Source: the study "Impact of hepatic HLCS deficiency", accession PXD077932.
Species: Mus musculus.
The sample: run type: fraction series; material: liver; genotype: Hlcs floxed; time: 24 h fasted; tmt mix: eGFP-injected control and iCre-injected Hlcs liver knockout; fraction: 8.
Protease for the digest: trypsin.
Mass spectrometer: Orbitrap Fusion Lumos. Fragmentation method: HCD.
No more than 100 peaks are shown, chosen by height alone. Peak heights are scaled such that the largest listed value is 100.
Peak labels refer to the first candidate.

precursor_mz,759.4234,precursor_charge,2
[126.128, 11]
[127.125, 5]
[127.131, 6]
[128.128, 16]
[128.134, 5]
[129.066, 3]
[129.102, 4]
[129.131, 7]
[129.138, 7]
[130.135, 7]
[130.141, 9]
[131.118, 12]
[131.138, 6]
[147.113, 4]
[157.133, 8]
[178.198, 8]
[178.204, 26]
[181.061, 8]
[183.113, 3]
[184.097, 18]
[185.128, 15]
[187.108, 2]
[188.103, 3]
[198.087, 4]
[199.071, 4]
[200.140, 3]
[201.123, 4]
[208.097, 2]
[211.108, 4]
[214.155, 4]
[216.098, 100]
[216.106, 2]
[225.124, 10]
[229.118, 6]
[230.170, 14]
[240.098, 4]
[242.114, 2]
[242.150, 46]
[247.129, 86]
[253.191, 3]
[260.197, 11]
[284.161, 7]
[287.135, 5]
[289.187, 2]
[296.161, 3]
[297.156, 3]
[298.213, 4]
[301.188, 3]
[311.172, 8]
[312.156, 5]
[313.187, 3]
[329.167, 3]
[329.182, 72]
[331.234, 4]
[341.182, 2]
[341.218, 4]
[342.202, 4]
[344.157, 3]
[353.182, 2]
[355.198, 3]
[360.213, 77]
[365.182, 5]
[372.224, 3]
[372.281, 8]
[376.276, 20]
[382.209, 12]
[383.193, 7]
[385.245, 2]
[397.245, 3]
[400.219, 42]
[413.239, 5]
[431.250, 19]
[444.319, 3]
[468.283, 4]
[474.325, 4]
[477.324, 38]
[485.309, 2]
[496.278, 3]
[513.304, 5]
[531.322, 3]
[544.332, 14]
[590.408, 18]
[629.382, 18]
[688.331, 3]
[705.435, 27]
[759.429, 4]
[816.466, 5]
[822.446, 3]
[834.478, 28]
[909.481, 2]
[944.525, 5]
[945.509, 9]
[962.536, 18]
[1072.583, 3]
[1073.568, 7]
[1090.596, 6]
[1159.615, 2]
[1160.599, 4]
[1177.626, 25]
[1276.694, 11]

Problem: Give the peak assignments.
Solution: y1 +K[TMT6plex] (376.276), y2 +T (477.324), y3 +I (590.408), y4 +D (705.435), y5 +E (834.478), y6 +Q (962.536), y7 +Q (1090.596), y8 +S (1177.626), y9 +V (1276.694), b2 +LQ (242.150), b3 +V (341.218), y5-H2O (816.466), y6-H2O (944.525), y6-NH3 (945.509), y7-H2O (1072.583), y7-NH3 (1073.568), y8-H2O (1159.615), y8-NH3 (1160.599), b2-NH3 (225.124), a2 (214.155), internal-SQQ (344.157), whole tag (230.170), reporter ion (126.128), reporter ion (127.125), reporter ion (127.131), reporter ion (128.128), reporter ion (128.134), reporter ion (129.131), reporter ion (129.138), reporter ion (130.135), reporter ion (130.141), reporter ion (131.138)

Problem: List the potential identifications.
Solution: {"LQVSQQEDITK[TMT6plex]": "99%"}

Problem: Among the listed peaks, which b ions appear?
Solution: b2 and b3.

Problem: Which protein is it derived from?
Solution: Inositol monophosphatase 1 (Impa1, O55023), residues 146 to 156.

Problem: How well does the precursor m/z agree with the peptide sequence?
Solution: From the calculated m/z, 759.4223, an error of +1.5 ppm follows.

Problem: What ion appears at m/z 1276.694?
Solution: The signal at m/z 1276.694 is annotated y9: the last 9 residues (VSQQEDITK), charge 1+.